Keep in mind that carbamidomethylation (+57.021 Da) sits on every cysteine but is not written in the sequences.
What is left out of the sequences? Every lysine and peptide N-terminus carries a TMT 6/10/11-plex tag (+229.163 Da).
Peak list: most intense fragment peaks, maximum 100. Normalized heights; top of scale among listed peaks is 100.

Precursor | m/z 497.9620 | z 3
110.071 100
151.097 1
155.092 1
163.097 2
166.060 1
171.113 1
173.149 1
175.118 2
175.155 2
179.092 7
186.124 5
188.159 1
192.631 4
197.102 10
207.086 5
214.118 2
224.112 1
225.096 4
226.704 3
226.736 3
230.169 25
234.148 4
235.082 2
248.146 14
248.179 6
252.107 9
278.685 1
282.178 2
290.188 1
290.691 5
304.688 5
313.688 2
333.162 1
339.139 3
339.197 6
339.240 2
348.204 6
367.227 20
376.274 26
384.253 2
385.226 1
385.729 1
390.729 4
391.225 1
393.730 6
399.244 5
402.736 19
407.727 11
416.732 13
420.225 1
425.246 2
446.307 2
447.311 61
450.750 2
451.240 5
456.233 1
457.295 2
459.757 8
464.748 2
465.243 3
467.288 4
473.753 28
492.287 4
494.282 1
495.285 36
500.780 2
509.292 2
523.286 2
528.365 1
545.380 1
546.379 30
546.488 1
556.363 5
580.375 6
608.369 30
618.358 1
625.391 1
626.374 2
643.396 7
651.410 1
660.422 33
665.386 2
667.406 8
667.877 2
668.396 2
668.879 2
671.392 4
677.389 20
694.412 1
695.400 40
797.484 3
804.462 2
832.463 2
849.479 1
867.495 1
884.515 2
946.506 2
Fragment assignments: 110.071 = imm(H), 171.113 = internal VA, 186.124 = internal NV-CO, 197.102 = internal SH-CO, 207.086 = internal SH-H2O, 214.118 = internal NV, 224.112 = internal HN-CO, 225.096 = internal SH, 230.169 = tag ion, 248.146 = b2(2+), 252.107 = internal HN, 304.688 = b3(2+), 339.139 = internal SHN, 339.197 = b4-H2O(2+), 348.204 = b4(2+), 367.227 = b1, 376.274 = y1, 390.729 = y5-NH3(2+), 391.225 = y5-NH3(2+) 13C, 399.244 = y5(2+), 407.727 = b5-H2O(2+), 416.732 = b5(2+), 447.311 = y2, 464.748 = b6-H2O(2+), 465.243 = b6-NH3(2+), 467.288 = a2, 473.753 = b6(2+), 492.287 = p-NH3(3+), 495.285 = b2, 523.286 = b7(2+), 528.365 = y3-H2O, 546.379 = y3, 580.375 = a3, 608.369 = b3, 643.396 = y4-NH3, 660.422 = y4, 667.406 = a4, 677.389 = b4-H2O, 695.400 = b4, 797.484 = y5, 804.462 = a5, 832.463 = b5, 884.515 = y6, 946.506 = b6
Leading candidate: HQLSHNVAK
Probability: 0.99
Modified residues: only the fixed ones
Molecular formula: C60[13C]8H112N18[15N]2O17
Theoretical neutral mass: 1490.8723 Da
Bond coverage: 8 of 8
Neutral mass: 1490.864 Da
Residues whose order the peaks leave open: none

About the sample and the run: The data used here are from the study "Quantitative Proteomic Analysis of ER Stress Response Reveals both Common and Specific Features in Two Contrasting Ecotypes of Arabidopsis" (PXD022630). Origin (species): Arabidopsis thaliana. Sample details: material: whole seedlings. Digestion: trypsin. The instrument in this experiment was Q Exactive; ions were fragmented by HCD.